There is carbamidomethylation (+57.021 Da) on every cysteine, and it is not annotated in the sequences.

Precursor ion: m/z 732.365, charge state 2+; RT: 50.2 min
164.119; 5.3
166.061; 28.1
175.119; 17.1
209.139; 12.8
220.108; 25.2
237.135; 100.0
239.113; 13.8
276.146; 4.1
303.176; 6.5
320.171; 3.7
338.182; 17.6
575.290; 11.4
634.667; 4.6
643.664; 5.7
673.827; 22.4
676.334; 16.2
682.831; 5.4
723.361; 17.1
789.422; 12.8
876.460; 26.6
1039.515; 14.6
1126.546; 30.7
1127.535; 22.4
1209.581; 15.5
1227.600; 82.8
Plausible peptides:
#1 VHTSYSITGANTGR - 99%
Intensity explained: 80%; Protein: DNA polymerase I (polA, Q5LLS7)
Peak labels: 175.119 (y1 +R), 575.290 (y6), 676.334 (y7 +T), 789.422 (y8 +I), 876.460 (y9 +S), 1039.515 (y10 +Y), 1126.546 (y11 +S), 1227.600 (y12 +T), 682.831 (y13²⁺ +H), 237.135 (b2 +VH), 338.182 (b3 +T), 1209.581 (y12-H2O), 673.827 (y13-H2O²⁺), 320.171 (b3-H2O), 209.139 (a2), 723.361 (p-H2O²⁺), 239.113 (internal-HT)

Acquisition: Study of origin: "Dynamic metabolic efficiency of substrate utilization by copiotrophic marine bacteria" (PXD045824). The study's record names Alteromonas macleodii and Ruegeria pomeroyi DSS-3. Recorded for this sample: strain: DSS-3; material: cells; medium: acetate. Proteins were subjected to digestion with trypsin. Spectra from Orbitrap Fusion.